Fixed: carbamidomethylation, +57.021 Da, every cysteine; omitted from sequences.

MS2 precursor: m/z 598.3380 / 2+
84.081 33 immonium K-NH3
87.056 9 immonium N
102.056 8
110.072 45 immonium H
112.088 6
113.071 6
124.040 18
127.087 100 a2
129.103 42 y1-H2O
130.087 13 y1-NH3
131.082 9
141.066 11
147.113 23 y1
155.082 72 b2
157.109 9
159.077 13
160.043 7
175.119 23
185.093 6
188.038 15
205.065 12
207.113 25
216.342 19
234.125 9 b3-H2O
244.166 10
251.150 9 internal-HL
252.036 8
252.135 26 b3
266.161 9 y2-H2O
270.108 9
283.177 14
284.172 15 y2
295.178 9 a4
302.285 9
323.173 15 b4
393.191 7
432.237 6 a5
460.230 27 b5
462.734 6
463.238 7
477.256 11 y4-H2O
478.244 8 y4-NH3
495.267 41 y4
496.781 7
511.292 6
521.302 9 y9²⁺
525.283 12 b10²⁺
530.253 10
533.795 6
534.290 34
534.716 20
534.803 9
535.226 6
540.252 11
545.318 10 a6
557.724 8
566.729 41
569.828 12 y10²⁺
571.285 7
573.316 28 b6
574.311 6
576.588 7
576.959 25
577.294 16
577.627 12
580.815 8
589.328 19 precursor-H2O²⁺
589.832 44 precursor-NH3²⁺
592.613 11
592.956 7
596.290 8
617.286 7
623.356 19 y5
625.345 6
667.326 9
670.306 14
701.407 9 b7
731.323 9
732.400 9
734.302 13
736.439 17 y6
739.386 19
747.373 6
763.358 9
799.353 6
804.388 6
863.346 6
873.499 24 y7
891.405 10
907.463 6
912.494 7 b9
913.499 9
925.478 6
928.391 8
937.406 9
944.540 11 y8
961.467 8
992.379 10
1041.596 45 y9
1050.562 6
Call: GPPAHLKPNHK
Est. probability: 99%
Monoisotopic mass: 1194.6622 Da
Error: -0.6 ppm
Explained intensity: 53%
Cleavages seen: 9 of 10
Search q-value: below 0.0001
Protein match: Similar to Solute carrier family 25 (Mitochondrial carrier citrate transporter), member 1 (Esi_0166_0030, D7FMB0)
Residues: 2-12
Species: Ectocarpus siliculosus
Neutral mass: 1194.661 Da

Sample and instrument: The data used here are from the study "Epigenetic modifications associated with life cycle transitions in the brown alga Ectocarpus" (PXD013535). The sample is from Ectocarpus siliculosus. Sample details: strain: Ec32; material: histones from isolated nuclei; extract: acid-extracted histones, SDS-PAGE gel band, protease digest. Protease: trypsin. Measured on Q Exactive HF-X (HCD).